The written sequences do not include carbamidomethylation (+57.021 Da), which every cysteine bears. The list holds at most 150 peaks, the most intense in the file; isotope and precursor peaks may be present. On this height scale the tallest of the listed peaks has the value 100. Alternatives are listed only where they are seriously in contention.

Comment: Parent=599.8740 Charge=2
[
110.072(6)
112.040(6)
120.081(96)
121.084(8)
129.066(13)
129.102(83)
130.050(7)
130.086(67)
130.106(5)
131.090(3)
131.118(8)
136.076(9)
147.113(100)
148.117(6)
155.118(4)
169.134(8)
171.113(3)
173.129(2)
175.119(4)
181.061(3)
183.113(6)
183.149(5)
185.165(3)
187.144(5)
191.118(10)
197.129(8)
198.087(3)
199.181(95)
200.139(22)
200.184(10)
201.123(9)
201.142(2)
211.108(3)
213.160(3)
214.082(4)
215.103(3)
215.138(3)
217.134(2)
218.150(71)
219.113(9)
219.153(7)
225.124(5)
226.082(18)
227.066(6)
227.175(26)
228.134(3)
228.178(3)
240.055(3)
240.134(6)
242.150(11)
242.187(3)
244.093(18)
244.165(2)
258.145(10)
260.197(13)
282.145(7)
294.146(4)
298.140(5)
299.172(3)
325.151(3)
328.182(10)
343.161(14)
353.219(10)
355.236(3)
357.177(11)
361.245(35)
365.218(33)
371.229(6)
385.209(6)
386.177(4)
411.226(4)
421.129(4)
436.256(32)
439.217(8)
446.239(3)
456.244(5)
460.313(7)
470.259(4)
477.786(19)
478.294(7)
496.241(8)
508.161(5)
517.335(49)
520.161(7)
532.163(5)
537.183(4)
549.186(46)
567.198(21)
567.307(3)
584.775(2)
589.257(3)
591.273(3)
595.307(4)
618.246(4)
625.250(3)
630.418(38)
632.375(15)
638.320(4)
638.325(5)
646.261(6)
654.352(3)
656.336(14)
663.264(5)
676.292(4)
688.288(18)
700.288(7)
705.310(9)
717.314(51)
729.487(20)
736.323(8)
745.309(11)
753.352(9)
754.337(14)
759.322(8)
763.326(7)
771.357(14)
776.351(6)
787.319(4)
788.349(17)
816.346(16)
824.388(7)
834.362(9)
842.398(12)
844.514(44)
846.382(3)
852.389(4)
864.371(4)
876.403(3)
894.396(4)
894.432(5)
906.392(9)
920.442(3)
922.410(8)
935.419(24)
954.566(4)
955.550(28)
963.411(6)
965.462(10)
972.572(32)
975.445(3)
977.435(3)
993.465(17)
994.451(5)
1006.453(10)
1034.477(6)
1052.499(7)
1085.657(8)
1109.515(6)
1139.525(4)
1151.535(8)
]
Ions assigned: y(1) 147.113, y(2) 260.197, y(3) 361.245, y(4) 460.313, y(5) 517.335, y(6) 630.418, y(7) 729.487, y(8) 844.514, y(9) 972.572, y(10) 1085.657, b(2) 227.175, b(3) 355.236, b(4) 470.259, y(1)-H2O 129.102, y(1)-NH3 130.086, y(2)-H2O 242.187, y(9)-H2O 954.566, y(9)-NH3 955.550, y(9)-H2O^2+ 477.786, a(2) 199.181, int. GVT-H2O 240.134, int. GVT 258.145, int. QDV 343.161, int. LQD 357.177, int. LGVT 371.229, int. DVLG 385.209, int. LQDV 456.244, y(1)-H2O 13C 130.106, y(1)-NH3 13C 131.090, y(1) 13C 148.117, a(2) 13C 200.184, b(2) 13C 228.178
Shortlist:
1. ILQDVLGVTLK (confidence 99%)
Mods: none
Chemical formula: C55H99N13O16
Monoisotopic mass: 1197.7333 Da
Error: +0.1 ppm
Share of listed intensity explained: 41%
Cleavages seen: 10 of 10
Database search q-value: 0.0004
Peptide ends: one end was not made by the enzyme
Residues whose order the peaks leave open: none

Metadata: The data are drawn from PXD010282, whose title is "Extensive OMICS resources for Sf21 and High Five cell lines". The study covers Spodoptera frugiperda and Trichoplusia ni. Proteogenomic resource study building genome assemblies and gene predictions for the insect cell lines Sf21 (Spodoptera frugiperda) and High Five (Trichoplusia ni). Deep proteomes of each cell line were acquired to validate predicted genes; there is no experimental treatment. Enzymatic digestion was performed using trypsin. Fragment peaks have been charge-reduced to 1+ wherever their charge could be determined.